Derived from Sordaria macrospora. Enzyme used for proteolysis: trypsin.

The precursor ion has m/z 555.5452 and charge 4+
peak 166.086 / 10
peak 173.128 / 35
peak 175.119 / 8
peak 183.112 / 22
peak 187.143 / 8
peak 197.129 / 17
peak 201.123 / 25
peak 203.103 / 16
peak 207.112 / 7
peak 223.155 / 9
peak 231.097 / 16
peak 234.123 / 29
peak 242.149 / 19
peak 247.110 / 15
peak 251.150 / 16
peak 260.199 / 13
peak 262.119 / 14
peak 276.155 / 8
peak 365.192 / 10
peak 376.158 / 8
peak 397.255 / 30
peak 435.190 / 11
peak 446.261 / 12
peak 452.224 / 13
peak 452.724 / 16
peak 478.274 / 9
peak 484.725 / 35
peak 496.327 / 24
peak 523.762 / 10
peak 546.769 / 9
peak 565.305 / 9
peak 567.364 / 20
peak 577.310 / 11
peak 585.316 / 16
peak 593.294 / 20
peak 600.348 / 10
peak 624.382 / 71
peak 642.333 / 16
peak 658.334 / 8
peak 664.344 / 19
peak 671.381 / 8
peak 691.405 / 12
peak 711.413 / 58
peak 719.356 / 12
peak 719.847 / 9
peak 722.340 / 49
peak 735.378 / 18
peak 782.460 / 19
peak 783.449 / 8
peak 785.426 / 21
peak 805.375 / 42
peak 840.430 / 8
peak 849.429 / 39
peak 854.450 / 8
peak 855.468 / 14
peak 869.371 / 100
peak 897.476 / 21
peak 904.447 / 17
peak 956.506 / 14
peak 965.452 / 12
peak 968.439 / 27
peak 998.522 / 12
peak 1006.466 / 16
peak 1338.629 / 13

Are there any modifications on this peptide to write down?
No, none to report.

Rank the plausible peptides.
VTETIKKEEYTDASGAVHIK
Estimated confidence: very strong

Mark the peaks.
173.128 [a2], 183.112 [b2-H2O], 201.123 [b2], 260.199 [y2], 365.192 [int GAVH], 397.255 [y3], 496.327 [y4], 567.364 [y5], 624.382 [y6], 711.413 [y7], 719.356 [b12 2+], 782.460 [y8], 783.449 [b7-NH3], 897.476 [y9], 998.522 [y10]
Further peaks fit a co-eluting peptide: NFNAGM(ox)TALR, charge 2, m/z 555.77; its peaks: 175.119 [y1], 262.119 [b2], 376.158 [b3], 664.344 [y6], 735.378 [y7], 849.429 [y8]